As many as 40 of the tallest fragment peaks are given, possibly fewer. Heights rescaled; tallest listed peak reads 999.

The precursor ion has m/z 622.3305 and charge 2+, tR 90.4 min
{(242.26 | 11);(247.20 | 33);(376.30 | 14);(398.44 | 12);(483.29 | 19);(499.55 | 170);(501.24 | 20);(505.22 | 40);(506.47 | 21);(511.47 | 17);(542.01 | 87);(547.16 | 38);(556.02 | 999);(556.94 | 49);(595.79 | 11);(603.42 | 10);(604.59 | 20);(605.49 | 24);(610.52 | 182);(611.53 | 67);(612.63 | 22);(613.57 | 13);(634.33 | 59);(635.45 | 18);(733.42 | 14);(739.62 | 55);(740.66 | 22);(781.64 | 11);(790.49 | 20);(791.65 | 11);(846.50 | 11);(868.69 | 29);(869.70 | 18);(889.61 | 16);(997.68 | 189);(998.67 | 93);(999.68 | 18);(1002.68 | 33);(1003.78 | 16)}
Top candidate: RIQLVEEELD
Chance of being right: 99%
Other contenders: none in contention
Modified residues: none; Share of listed intensity explained: 79%; Backbone bonds with an ion: 5 of 9; Measured neutral mass: 1242.646 Da; Cleavage: one end was not made by the enzyme
Identified fragments: 247.20 y2+; 376.30 y3+; 499.55 b8++; 505.22 y4+; 556.02 b9++; 610.52 b5+; 611.53 b5+ iso1; 634.33 y5+; 635.45 y5+ iso1; 739.62 b6+; 740.66 b6+ iso1; 868.69 b7+; 869.70 b7+ iso1; 997.68 b8+; 998.67 b8+ iso1

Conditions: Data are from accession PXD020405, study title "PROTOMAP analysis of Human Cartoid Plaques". The sample analysed here came from Homo sapiens. The study compares the proteome of ruptured (ulcerated) regions of human carotid atherosclerotic plaques with stable plaque tissue from the same specimens, using the PROTOMAP approach. Sample details: material: carotid atherosclerotic plaque tissue; clinical group: carotid atherosclerosis; method: SDS-PAGE in-gel tryptic digest, label-free LC-MS/MS; fraction: gel band 14. Peptides were produced with trypsin as the protease. Fragmented by CID. Fragment m/z values are accurate only to about 0.5.